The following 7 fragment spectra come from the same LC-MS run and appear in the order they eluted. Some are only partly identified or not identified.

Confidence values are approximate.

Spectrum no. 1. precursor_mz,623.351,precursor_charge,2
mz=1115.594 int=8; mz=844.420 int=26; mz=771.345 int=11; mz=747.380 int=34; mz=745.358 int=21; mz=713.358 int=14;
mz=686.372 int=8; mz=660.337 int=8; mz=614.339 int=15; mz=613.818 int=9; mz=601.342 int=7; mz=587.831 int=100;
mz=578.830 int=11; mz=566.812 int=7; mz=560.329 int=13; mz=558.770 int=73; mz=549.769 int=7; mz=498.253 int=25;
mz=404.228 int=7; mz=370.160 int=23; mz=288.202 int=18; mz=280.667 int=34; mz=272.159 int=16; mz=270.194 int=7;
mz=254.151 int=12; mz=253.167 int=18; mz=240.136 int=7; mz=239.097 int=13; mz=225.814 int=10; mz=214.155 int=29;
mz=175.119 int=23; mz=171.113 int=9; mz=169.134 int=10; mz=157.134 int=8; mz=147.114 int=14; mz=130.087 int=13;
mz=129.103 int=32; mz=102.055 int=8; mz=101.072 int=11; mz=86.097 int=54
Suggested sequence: IGTLVSDRGTRA - 0.95
Elemental formula: C51H92N18O18
Matched intensity: 27%
Ions assigned: y4 at 404.228, y5 at 560.329, y11(2+) at 566.812, b2 at 171.113, b3 at 272.159, b7 at 686.372, b11(2+) at 578.830, y7-NH3 at 745.358, y8-NH3 at 844.420, y11-NH3 at 1115.594, b3-H2O at 254.151, p-H2O(2+) at 614.339, imm L/I at 86.097

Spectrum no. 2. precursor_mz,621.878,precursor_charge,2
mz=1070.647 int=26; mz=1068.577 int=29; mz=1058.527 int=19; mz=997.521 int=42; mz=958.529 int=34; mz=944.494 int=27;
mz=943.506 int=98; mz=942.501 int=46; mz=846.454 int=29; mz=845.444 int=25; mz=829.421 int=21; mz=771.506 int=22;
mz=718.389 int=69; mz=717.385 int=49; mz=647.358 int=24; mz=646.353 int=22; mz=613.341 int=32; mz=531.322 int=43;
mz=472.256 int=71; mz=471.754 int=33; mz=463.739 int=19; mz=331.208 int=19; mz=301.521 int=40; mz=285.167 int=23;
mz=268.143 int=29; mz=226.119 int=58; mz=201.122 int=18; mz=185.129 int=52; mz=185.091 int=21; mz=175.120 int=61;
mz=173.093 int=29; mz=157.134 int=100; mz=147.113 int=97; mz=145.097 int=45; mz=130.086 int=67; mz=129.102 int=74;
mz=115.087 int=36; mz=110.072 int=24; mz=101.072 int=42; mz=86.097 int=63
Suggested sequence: unidentified

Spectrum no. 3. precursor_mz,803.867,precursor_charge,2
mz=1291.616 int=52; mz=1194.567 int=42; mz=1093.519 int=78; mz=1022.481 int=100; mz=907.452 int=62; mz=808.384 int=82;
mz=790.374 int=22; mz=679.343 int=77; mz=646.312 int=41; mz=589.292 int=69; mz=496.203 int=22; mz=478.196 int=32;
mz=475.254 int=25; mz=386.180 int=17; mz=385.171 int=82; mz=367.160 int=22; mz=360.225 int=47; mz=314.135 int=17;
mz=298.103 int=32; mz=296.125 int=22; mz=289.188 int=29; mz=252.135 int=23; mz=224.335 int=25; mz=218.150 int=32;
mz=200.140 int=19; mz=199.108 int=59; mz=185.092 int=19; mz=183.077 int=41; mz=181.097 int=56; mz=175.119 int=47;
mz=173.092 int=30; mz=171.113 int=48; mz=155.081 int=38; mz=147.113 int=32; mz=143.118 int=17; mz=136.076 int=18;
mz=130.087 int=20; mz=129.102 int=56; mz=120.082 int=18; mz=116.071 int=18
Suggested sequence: GEEPTATGADTDMRR - 0.50; else something unlisted - 0.50
Ions assigned: y1 at 175.119, y9 at 1022.481, y10 at 1093.519, y11 at 1194.567, y12 at 1291.616, y12(2+) at 646.312, b3-H2O at 298.103, b5-H2O at 496.203

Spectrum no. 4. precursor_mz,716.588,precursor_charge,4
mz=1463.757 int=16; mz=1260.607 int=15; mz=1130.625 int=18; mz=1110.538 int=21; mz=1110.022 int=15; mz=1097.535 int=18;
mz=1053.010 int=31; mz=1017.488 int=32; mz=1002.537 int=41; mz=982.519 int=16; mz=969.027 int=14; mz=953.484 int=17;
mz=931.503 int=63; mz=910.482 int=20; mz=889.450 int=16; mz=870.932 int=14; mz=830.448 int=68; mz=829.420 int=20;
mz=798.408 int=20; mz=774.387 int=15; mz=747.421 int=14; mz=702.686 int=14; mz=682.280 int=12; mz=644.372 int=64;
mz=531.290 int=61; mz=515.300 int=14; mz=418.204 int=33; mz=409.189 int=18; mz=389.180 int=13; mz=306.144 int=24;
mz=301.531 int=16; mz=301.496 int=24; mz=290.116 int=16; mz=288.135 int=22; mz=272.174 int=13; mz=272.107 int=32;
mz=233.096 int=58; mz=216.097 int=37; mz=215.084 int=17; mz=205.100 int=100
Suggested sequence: no reliable match

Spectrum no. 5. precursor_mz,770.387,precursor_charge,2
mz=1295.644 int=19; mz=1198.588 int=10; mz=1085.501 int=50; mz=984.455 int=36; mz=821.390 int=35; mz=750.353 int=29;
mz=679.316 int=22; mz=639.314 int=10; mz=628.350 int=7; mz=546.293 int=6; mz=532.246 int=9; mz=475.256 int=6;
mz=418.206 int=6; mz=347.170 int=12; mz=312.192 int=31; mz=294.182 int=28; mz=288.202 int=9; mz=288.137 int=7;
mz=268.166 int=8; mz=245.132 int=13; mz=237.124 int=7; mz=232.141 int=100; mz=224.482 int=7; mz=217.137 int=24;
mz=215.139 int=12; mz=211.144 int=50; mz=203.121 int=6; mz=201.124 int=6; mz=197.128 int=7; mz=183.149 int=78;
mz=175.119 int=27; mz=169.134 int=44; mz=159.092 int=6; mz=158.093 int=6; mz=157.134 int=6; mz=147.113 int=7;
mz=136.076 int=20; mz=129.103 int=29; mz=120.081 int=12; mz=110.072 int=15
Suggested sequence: no peptide assigned

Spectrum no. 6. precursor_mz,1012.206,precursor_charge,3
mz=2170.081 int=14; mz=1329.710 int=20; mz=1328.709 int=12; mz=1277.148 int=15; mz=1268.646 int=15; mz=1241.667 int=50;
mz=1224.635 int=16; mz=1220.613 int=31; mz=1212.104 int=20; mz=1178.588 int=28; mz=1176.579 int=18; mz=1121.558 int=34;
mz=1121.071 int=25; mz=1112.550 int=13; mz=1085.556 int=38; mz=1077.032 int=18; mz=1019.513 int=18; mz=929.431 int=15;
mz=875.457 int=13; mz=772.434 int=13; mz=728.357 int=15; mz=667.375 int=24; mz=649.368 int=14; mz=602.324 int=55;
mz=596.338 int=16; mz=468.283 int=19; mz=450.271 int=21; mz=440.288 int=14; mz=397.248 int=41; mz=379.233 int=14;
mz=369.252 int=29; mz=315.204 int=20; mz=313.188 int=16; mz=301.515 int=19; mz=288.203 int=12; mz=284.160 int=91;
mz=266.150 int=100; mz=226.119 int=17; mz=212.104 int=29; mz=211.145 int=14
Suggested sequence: VVPSVLAQAPIVC(+57.02)GGC(+57.02)GKPFRIPEAVGAAN - 0.60; else something unlisted - 0.40
Ions assigned: y8 at 728.357, y12 at 1241.667, y21 at 2170.081, y21(2+) at 1085.556, y22(2+) at 1121.071, y24(2+) at 1220.613, y25(2+) at 1277.148, y12-NH3 at 1224.635, y21-NH3(2+) at 1077.032, y22-NH3(2+) at 1112.550, y23-NH3(2+) at 1176.579, y24-NH3(2+) at 1212.104, y25-NH3(2+) at 1268.646, int VPS-H2O at 266.150, int VPS at 284.160, int LAQ at 313.188, int PSVL at 397.248, int PSVLA at 468.283, int PSVLAQ at 596.338

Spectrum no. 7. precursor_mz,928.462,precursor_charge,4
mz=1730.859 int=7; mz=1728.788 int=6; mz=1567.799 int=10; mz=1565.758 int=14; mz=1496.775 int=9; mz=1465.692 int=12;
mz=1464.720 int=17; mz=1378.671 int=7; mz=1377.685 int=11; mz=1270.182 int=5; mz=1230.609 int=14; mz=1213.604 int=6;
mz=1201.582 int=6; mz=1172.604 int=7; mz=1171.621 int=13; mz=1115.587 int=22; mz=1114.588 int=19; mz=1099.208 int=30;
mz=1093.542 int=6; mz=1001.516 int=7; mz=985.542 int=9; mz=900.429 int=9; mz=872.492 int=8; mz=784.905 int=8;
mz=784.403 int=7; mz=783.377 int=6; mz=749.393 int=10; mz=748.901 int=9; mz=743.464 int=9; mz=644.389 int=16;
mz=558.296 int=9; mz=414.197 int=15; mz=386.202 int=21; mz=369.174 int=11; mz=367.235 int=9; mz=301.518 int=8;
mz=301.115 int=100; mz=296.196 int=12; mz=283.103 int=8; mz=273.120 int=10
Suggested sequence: unknown

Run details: Taxonomy: Streptomyces peucetius subsp. caesius. The digest was prepared with trypsin. Mass spectrometer Q Exactive HF, fragmentation HCD.